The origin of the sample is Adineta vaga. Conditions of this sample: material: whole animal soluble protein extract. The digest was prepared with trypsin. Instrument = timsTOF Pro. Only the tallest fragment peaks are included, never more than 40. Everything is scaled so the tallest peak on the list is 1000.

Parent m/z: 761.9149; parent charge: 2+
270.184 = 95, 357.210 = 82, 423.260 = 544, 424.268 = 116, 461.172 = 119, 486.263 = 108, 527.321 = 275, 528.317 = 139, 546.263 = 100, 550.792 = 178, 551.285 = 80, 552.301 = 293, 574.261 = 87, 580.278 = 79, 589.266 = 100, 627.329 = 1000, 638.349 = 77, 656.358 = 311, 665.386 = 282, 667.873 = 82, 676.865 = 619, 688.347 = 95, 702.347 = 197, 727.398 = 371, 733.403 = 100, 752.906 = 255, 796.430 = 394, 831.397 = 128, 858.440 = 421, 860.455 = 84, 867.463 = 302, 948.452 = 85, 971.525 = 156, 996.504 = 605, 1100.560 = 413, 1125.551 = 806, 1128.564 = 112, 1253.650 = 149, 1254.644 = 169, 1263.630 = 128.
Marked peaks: no ion series assigned
Peptide matches: unknown